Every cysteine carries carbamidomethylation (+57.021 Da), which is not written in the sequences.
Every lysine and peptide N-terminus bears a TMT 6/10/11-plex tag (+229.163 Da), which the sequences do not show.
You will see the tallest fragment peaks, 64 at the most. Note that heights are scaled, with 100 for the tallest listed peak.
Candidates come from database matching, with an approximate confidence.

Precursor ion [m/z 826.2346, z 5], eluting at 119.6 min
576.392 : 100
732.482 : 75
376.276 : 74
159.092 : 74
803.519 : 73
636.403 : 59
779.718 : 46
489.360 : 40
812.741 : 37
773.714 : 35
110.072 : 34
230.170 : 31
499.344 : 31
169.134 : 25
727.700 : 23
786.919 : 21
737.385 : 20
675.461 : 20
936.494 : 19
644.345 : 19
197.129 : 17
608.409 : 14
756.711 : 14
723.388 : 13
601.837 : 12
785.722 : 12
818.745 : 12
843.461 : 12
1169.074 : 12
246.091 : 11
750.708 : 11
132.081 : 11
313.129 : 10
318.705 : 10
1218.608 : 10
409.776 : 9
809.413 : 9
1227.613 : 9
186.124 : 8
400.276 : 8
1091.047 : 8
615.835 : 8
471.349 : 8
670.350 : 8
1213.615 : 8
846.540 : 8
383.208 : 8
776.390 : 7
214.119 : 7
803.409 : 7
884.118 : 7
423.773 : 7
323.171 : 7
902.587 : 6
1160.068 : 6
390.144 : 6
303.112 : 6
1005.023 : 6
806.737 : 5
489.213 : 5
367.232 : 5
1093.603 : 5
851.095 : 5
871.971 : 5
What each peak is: 376.276 y1 +K, 489.360 y2 +L, 576.392 y3 +S, 675.461 y4 +V, 732.482 y5 +G, 803.519 y6 +A, 902.587 y7 +V, 400.276 b2 +LG, 499.344 b3 +V, 636.403 b4 +H, 318.705 b4^2+, 367.232 b5^2+ +P, 846.540 b6 +L, 423.773 b6^2+, 1093.603 b8 +SC, 615.835 b9^2+ +H, 644.345 b10^2+ +G, 737.385 b11^2+ +W, 786.919 b12^2+ +V, 843.461 b13^2+ +L, 871.971 b14^2+ +G, 936.494 b15^2+ +E, 1005.023 b16^2+ +H, 670.350 b16^3+, 1091.047 b18^2+ +GD, 727.700 b18^3+, 756.711 b19^3+ +S, 785.722 b20^3+ +S, 1227.613 b21^2+ +V, 818.745 b21^3+, 851.095 b22^3+ +P, 884.118 b23^3+ +V, 1169.074 b20-H2O^2+, 1218.608 b21-H2O^2+, 471.349 a3, 608.409 a4, 169.134 int. VP-CO, 186.124 int. NV-CO, 197.129 int. VP, 214.119 int. NV, 246.091 int. MN, 303.112 int. GMN, 383.208 int. PVW, 390.144 int. SGMN, 110.072 imm(H), 159.092 imm(W), 230.170 intact tag
Top hit: LGVHPLSCHGWVLGEHGDSSVPVWSGMNVAGVSLK (prob. 0.99)
Modifications: only the fixed ones
Chemical formula: C179[13C]8H290N48[15N]2O51S2
Calculated mass: 4126.1287 Da
Error: +1.9 ppm
Share of listed intensity explained: 81%
Cleavages seen: 27 of 34
Protein match: L-lactate dehydrogenase A chain (LDHA, P00338)
Species: Homo sapiens
Precursor neutral mass: 4126.137 Da

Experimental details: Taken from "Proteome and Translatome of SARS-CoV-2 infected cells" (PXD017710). Sample source (organism): Homo sapiens. Conditions of this sample: run type: fraction series; material: cells; fraction: 8. The proteins were cleaved with trypsin. Note that the data were acquired on Q Exactive HF with HCD fragmentation.